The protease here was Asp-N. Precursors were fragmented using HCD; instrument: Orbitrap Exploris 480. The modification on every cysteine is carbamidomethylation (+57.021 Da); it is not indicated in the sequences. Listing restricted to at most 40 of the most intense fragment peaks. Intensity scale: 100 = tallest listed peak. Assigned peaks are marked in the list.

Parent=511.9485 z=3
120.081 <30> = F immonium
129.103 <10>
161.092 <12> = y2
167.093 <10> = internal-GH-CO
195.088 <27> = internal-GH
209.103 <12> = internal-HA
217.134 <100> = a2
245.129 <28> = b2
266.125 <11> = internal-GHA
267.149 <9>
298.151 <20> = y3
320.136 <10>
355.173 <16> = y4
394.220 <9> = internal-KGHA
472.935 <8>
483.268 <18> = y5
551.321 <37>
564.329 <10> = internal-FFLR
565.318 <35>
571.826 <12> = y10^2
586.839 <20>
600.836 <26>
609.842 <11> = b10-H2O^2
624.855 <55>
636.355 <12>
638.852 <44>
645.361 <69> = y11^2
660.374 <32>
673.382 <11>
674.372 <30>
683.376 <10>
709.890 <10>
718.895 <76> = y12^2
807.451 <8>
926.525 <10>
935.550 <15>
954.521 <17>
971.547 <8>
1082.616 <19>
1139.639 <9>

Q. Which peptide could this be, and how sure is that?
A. PFFLRQYVKGHAA
Estimated confidence: almost certain
Could also be: nothing close